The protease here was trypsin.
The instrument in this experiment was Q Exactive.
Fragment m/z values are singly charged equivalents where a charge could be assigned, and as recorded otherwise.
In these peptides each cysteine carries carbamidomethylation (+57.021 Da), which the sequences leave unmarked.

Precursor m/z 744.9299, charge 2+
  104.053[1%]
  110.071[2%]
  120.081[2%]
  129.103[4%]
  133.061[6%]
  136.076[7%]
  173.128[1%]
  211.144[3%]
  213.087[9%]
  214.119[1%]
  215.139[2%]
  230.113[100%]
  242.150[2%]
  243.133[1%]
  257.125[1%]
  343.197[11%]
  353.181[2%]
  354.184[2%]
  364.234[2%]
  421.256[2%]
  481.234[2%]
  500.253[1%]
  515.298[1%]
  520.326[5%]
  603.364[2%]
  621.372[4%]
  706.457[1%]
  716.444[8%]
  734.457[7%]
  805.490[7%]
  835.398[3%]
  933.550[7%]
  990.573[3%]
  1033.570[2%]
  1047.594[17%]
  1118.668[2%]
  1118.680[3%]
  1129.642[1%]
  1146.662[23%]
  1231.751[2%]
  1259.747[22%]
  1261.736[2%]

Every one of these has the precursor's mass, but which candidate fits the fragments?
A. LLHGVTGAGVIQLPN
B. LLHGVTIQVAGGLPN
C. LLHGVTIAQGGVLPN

C, which is LLHGVTIAQGGVLPN. b and y ions that find a matching peak: 9 for A, 10 for B and 14 for C.

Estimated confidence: very strong
Peak assignments: 133.06: y(1) +N | 230.11: y(2) +P | 343.20: y(3) +L | 364.23: b(3) +LLH | 421.26: b(4) +G | 520.33: b(5) +V | 621.37: b(6) +T | 734.46: b(7) +I | 805.49: b(8) +A | 933.55: b(9) +Q | 990.57: b(10) +G | 1047.59: b(11) +G | 1146.66: b(12) +V | 1259.75: b(13) +L | 213.09: y(2)-NH3 | 603.36: b(6)-H2O | 716.44: b(7)-H2O | 515.30: b(11)-H2O++ | 1129.64: b(12)-NH3 | 706.46: a(7) | 1118.67: a(12) | 1231.75: a(13) | 211.14: internal LP | 214.12: internal GGV | 215.14: internal TI | 257.13: internal AQG | 110.07: imm. H